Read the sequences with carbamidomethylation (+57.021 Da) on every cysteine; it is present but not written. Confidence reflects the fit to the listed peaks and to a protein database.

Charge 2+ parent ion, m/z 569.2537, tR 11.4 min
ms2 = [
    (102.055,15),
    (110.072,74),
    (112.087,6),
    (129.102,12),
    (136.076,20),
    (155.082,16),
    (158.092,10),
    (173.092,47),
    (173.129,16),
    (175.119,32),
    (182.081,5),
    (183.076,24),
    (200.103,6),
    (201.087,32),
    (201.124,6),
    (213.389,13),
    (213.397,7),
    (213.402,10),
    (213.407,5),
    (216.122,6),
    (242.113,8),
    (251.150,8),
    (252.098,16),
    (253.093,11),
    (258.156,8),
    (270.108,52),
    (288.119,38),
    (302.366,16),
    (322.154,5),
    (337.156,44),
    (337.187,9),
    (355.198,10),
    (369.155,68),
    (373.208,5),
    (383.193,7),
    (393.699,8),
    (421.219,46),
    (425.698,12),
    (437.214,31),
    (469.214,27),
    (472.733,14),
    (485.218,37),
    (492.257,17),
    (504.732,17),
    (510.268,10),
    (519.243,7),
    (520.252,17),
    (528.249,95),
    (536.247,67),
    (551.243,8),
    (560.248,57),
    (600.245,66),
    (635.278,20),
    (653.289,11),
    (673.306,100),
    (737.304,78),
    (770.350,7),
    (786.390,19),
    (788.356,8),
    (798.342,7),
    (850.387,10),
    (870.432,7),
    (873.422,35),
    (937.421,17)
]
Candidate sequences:
- EASLHDYM(ox)R (confidence 0.99)
Modifications: oxidation on M8
Calculated monoisotopic mass: 1136.4921 Da
Precursor mass error: +0.7 ppm
Share of listed intensity explained: 80%
Backbone bonds with an ion: 8 of 8
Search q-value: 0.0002
Organism: Legionella pneumophila
Neutral mass: 1136.493 Da
Termini: one end was not made by the enzyme
Stretches of unproven order: none
Explained peaks:
| m/z | ion |
|---|---|
| 102.055 | a1 |
| 110.072 | Imm-H |
| 112.087 | Imm-R-NH3 |
| 136.076 | Imm-Y |
| 158.092 | y1-NH3 |
| 173.092 | a2 |
| 173.129 | int(SL-CO) |
| 175.119 | y1 |
| 183.076 | b2-H2O |
| 201.087 | b2 |
| 201.124 | int(SL) |
| 251.150 | int(LH) |
| 253.093 | int(HD) |
| 258.156 | y2-CH4SO |
| 270.108 | b3-H2O |
| 288.119 | b3 |
| 322.154 | y2 |
| 337.156 | y5-CH4SO^2 |
| 369.155 | y5^2 |
| 383.193 | b4-H2O |
| 393.699 | y6-CH4SO^2 |
| 421.219 | y3-CH4SO |
| 425.698 | y6^2 |
| 437.214 | y7-CH4SO^2 |
| 469.214 | y7^2 |
| 472.733 | y8-CH4SO^2 |
| 485.218 | y3 |
| 504.732 | y8^2 |
| 520.252 | b5-H2O |
| 536.247 | y4-CH4SO |
| 560.248 | precursor-H2O^2 |
| 600.245 | y4 |
| 635.278 | b6-H2O |
| 653.289 | b6 |
| 673.306 | y5-CH4SO |
| 737.304 | y5 |
| 786.390 | y6-CH4SO |
| 798.342 | b7-H2O |
| 850.387 | y6 |
| 873.422 | y7-CH4SO |
| 937.421 | y7 |

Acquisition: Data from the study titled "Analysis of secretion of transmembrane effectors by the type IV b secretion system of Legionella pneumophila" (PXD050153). The sample material stems from Legionella pneumophila. Digestion of the proteins employed trypsin. MS instrument: Q Exactive | fragmentation: HCD.